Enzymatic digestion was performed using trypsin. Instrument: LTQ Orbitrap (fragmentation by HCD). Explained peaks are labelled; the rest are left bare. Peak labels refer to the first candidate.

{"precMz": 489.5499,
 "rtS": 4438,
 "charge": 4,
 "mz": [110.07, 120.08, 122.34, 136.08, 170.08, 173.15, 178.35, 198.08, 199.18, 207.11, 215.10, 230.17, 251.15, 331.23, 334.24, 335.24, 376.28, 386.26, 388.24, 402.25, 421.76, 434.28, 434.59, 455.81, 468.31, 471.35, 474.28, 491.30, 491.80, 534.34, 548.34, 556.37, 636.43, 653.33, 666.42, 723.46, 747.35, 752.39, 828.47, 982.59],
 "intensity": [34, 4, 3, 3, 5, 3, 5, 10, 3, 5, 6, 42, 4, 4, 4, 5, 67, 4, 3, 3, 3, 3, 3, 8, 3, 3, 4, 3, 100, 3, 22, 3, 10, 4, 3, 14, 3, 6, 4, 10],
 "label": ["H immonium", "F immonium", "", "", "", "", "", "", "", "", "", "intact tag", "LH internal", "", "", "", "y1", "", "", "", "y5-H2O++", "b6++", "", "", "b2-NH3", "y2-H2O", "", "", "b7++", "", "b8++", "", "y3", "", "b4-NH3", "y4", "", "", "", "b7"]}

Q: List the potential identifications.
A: {"(+229.16)-VRPTLADLHSFLK(+229.16)": "99%"}

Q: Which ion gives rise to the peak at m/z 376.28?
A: The ion observed at m/z 376.28 is y1. It represents the last residue (K), charge 1+.